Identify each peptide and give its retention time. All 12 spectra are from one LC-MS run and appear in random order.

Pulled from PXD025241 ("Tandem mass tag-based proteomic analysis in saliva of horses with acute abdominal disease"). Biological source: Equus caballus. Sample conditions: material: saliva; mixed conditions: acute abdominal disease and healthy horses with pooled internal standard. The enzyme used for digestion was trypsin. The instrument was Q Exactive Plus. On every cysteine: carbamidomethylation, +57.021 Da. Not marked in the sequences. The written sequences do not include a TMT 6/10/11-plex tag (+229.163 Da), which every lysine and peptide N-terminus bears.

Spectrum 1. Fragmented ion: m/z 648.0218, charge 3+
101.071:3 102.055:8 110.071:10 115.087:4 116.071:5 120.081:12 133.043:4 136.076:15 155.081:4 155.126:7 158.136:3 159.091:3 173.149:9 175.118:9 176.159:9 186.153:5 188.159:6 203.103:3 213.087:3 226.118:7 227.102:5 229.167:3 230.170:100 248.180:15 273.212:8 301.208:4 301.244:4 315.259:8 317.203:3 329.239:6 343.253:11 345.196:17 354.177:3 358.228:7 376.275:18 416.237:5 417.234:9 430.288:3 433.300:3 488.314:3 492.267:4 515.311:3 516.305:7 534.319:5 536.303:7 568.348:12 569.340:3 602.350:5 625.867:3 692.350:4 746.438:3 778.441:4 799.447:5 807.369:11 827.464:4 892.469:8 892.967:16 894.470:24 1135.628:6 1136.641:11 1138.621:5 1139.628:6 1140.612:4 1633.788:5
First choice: DFAEDKEICK
Confidence: firm
Assignments: 230.17 [cleaved tag], 376.28 [y1], 345.20 [b1], 568.35 [y5++], 120.08 [Imm-F], 807.37 [b5], 102.06 [Imm-E], 536.30 [y2], 799.45 [y9++], 692.35 [b4], 492.27 [b2], 778.44 [y4], 133.04 [Imm-C(cam)], 625.87 [y6++], 317.20 [a1]
tR = 76.6 min

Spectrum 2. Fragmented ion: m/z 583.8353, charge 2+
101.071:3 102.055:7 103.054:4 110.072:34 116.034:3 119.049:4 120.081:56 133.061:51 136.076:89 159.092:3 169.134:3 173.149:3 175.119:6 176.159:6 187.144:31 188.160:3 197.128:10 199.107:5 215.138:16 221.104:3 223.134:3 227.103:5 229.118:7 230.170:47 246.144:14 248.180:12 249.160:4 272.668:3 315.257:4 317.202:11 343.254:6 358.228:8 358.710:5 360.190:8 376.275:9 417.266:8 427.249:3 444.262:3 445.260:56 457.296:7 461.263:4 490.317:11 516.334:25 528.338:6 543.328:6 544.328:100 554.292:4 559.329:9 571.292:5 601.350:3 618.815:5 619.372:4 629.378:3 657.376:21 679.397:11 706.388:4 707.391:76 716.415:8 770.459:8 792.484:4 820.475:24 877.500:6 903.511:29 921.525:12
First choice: SQVYLTLN
Confidence: firm
Assignments: 544.33 [b3], 136.08 [Imm-Y], 707.39 [b4], 445.26 [b2], 133.06 [y1], 230.17 [cleaved tag], 187.14 [LT-CO internal], 903.51 [b6-H2O], 516.33 [a3], 820.48 [b5], 215.14 [LT internal], 246.14 [y2], 921.53 [b6], 679.40 [a4], 317.20 [b1], 197.13 [LT-H2O internal], 417.27 [a2], 229.12 [y2-NH3], 792.48 [a5], 101.07 [Imm-Q], 116.03 [y1-NH3], 427.25 [b2-H2O]
tR = 89.9 min

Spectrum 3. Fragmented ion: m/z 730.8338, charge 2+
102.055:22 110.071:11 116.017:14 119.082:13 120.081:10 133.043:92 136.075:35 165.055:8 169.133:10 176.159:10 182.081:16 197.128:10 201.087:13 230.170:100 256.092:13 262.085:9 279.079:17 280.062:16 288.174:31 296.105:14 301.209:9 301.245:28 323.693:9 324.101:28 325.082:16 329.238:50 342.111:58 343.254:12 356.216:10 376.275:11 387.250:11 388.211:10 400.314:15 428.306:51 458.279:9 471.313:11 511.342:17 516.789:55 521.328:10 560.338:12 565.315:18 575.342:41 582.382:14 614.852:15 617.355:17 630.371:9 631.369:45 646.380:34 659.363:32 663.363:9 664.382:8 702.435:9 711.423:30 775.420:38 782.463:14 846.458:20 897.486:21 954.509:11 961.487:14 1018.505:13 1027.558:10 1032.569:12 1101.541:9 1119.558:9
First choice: VVM(+15.99)AEADGTCY
Confidence: firm
Assignments: 230.17 [cleaved tag], 133.04 [Imm-C(cam)], 342.11 [y2], 428.31 [b2], 329.24 [b1], 575.34 [b3], 775.42 [b5], 136.08 [Imm-Y], 646.38 [b4], 711.42 [b5-CH4SO], 324.10 [y2-H2O], 301.25 [a1], 102.06 [Imm-E], 897.49 [b7-CH4SO], 846.46 [b6], 511.34 [b3-CH4SO], 182.08 [y1], 400.31 [a2], 961.49 [b7], 582.38 [b4-CH4SO], 782.46 [b6-CH4SO], 1018.51 [b8], 954.51 [b8-CH4SO], 1101.54 [b9-H2O], 1119.56 [b9]
tR = 77.1 min

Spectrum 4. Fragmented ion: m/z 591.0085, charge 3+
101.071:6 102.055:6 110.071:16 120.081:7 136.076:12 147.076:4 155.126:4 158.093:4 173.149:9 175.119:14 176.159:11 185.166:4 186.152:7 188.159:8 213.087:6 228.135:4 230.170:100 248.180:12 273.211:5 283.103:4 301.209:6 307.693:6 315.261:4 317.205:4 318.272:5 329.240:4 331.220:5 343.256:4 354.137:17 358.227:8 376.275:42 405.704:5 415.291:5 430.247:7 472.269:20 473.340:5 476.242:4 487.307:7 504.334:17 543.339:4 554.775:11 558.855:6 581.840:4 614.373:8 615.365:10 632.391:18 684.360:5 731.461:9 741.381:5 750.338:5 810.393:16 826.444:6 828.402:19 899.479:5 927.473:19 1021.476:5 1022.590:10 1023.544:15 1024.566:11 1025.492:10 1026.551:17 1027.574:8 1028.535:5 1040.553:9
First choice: QNPDGSVLVQQK
Confidence: firm
Assignments: 230.17 [cleaved tag], 376.28 [y1], 472.27 [b2], 927.47 [b7], 828.40 [b6], 632.39 [y3], 504.33 [y2], 810.39 [b6-H2O], 615.37 [y3-NH3], 1040.55 [b8], 731.46 [y4], 358.23 [b1], 487.31 [y2-NH3], 101.07 [Imm-Q], 899.48 [a7], 741.38 [b5]
tR = 68.5 min

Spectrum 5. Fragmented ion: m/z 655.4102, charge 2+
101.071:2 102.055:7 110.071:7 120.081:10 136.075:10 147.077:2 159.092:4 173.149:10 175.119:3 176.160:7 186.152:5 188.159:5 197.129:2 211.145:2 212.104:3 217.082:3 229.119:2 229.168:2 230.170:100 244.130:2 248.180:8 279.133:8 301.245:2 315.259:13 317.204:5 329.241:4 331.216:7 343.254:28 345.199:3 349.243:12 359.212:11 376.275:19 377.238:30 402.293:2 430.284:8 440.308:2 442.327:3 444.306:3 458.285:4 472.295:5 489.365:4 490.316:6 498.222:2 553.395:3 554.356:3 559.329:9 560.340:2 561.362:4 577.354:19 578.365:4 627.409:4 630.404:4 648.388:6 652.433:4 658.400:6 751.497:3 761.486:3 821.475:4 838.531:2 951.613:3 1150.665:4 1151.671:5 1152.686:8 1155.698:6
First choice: ELSVYLK
Confidence: firm
Assignments: 230.17 [cleaved tag], 376.28 [y1], 359.21 [b1], 136.08 [Imm-Y], 559.33 [b3], 331.22 [a1], 102.06 [Imm-E], 658.40 [b4], 472.30 [b2], 489.37 [y2], 652.43 [y3], 630.40 [a4], 821.48 [b5], 444.31 [a2], 751.50 [y4], 951.61 [y6], 838.53 [y5]
tR = 88.7 min

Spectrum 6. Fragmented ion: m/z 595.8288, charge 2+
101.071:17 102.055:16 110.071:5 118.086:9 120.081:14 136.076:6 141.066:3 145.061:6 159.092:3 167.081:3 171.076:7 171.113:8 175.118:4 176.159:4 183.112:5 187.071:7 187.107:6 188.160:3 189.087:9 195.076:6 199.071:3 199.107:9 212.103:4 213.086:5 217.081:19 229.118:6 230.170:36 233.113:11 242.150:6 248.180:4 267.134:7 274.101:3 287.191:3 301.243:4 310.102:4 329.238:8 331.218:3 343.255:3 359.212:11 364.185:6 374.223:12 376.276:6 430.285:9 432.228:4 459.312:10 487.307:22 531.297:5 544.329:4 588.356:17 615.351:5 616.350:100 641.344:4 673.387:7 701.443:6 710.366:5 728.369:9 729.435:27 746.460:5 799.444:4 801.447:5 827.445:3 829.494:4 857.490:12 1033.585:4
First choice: GSLELQTDV
Confidence: firm
Assignments: 616.35 [b4], 230.17 [cleaved tag], 729.44 [b5], 487.31 [b3], 588.36 [a4], 101.07 [Imm-Q], 102.06 [Imm-E], 374.22 [b2], 857.49 [b6], 233.11 [y2], 459.31 [a3], 118.09 [y1], 701.44 [a5], 829.49 [a6], 287.19 [b1]
tR = 86.2 min

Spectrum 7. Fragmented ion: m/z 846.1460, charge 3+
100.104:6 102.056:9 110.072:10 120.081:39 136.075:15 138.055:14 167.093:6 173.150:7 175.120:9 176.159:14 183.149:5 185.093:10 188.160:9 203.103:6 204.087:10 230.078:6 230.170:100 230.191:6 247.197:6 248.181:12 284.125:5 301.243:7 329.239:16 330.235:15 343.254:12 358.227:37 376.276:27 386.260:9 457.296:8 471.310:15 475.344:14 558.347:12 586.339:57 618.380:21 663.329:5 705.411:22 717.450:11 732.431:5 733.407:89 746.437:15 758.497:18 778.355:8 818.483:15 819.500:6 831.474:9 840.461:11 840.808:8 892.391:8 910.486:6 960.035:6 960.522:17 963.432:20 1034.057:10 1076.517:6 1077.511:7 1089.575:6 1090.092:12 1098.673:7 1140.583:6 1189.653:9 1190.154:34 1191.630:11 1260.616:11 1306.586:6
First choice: QLFVNEETTFPSRPSVVK
Confidence: firm
Assignments: 230.17 [cleaved tag], 120.08 [Imm-F], 358.23 [b1], 376.28 [y1], 618.38 [b3], 758.50 [y5], 960.52 [b6], 471.31 [b2], 330.24 [a1], 475.34 [y2], 1090.09 [y17++], 717.45 [b4], 840.46 [prec-NH3+++], 102.06 [Imm-E], 1098.67 [y8], 1089.58 [b7], 910.49 [y14++], 960.04 [y15++]
tR = 94.9 min

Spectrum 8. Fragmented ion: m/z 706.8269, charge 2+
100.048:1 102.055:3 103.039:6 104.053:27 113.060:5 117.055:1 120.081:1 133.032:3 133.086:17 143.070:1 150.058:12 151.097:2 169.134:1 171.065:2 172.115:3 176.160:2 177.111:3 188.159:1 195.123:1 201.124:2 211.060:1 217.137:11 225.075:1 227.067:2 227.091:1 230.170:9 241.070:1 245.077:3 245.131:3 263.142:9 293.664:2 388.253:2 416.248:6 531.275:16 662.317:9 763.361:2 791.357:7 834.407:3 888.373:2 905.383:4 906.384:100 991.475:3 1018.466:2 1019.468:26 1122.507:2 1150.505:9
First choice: WDMEDIMLM
Confidence: firm
Assignments: 906.38 [b5], 104.05 [Imm-M], 1019.47 [b6], 531.28 [b2], 150.06 [y1], 263.14 [y2], 230.17 [cleaved tag], 662.32 [b3], 1150.51 [b7], 791.36 [b4], 416.25 [b1], 991.48 [a6], 102.06 [Imm-E], 245.13 [y2-H2O], 245.08 [ED internal], 1122.51 [a7], 763.36 [a4], 227.07 [ED-H2O internal], 888.37 [b5-H2O], 388.25 [a1]
tR = 131.1 min

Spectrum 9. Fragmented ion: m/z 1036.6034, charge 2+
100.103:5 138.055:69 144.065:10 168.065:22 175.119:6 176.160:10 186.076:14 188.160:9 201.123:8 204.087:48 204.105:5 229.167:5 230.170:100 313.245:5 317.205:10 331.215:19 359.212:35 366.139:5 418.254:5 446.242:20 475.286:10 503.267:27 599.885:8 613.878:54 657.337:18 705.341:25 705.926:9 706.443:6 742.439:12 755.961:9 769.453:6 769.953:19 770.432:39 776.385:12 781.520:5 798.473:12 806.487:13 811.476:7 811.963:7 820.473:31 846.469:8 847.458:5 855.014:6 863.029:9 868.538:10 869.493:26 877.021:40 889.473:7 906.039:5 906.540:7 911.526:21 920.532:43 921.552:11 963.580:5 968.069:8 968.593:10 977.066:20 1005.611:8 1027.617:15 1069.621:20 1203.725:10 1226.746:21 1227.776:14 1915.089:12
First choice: ESGPGLVKPSQTLSLT
Confidence: firm
Assignments: 230.17 [cleaved tag], 613.88 [b8++], 920.53 [b14++], 877.02 [b13++], 770.43 [b6], 359.21 [b1], 820.47 [b12++], 503.27 [b3], 869.49 [b7], 911.53 [b14-H2O++], 1226.75 [b8], 446.24 [b2], 977.07 [b15++], 769.95 [b11++], 331.22 [a1], 657.34 [b5], 1027.62 [prec-H2O++], 1203.73 [y9], 705.93 [b10++], 968.07 [b15-H2O++], 201.12 [LS internal], 846.47 [y8], 811.48 [b12-H2O++], 811.96 [b12-NH3++], 418.25 [a2]
tR = 87.7 min

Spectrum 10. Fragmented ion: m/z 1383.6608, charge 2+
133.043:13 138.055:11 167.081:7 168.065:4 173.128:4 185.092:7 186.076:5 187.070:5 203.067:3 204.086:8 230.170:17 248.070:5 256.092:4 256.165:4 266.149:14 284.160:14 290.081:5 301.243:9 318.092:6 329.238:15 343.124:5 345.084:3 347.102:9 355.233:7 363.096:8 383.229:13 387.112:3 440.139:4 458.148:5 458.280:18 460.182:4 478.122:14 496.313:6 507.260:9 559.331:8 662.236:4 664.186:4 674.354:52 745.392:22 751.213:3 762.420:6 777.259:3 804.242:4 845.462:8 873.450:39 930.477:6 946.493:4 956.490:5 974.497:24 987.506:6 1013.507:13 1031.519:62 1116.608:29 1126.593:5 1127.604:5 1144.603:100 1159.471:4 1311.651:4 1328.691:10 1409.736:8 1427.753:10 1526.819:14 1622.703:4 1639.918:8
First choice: VETDAQTGLPSVVLGECSDDSASIS
Confidence: firm
Assignments: 1144.60 [b9], 1031.52 [b8], 674.35 [b4], 873.45 [b6], 1116.61 [a9], 974.50 [b7], 745.39 [b5], 458.28 [b2], 230.17 [cleaved tag], 329.24 [b1], 1526.82 [b13], 478.12 [CSDD internal], 284.16 [PSV internal], 266.15 [PSV-H2O internal], 383.23 [PSVV internal], 133.04 [Imm-C(cam)], 1013.51 [b8-H2O], 1427.75 [b12], 1328.69 [b11], 301.24 [a1], 347.10 [GEC internal], 559.33 [b3], 363.10 [CSD internal], 1639.92 [b14], 1409.74 [b12-H2O], 167.08 [PS-H2O internal], 185.09 [PS internal], 496.31 [PSVVL internal], 318.09 [SDD internal], 1127.60 [b9-H2O isotope], 956.49 [b7-H2O], 1126.59 [b9-H2O], 248.07 [CS internal], 187.07 [DA internal], 290.08 [EC internal], 460.18 [LGEC internal], 1311.65 [b11-NH3], 345.08 [CSD-H2O internal], 203.07 [SD internal]
tR = 103.6 min

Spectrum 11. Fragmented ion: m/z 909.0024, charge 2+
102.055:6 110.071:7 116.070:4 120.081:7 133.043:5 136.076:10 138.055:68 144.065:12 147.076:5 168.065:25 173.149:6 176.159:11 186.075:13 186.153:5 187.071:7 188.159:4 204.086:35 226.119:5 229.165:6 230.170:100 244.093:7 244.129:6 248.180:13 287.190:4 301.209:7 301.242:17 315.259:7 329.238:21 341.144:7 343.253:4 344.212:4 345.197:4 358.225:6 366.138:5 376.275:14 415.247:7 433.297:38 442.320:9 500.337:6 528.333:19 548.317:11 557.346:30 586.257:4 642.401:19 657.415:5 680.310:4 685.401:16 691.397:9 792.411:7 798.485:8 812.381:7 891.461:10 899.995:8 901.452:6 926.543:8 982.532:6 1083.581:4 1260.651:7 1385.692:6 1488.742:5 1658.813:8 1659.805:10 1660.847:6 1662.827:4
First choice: VIDQLQVEDDGK
Confidence: firm
Assignments: 230.17 [cleaved tag], 433.30 [y2], 557.35 [b3], 329.24 [b1], 301.24 [a1], 685.40 [b4], 376.28 [y1], 548.32 [y3], 891.46 [y6], 442.32 [b2], 926.54 [b6], 798.49 [b5], 900.00 [prec-H2O++], 1260.65 [y9], 102.06 [Imm-E], 1488.74 [y11]
tR = 83.3 min

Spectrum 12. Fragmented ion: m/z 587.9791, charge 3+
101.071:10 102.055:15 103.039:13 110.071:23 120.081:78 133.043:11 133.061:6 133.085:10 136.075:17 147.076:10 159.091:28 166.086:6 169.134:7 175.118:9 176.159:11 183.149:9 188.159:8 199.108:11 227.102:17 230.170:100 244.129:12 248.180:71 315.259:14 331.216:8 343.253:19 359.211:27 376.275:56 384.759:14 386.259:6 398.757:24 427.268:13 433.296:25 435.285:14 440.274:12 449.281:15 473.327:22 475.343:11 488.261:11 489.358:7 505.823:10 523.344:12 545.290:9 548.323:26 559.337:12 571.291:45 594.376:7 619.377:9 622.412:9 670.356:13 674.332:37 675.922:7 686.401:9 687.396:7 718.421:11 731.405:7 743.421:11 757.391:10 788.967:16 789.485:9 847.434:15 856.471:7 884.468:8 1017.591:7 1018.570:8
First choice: EWEPICGIDGK
Confidence: firm
Assignments: 230.17 [cleaved tag], 376.28 [y1], 674.33 [b3], 159.09 [Imm-W], 359.21 [b1], 548.32 [y3], 433.30 [y2], 102.06 [Imm-E], 133.04 [Imm-C(cam)], 718.42 [y5], 545.29 [b2], 884.47 [b5], 331.22 [a1], 856.47 [a5]
tR = 91.2 min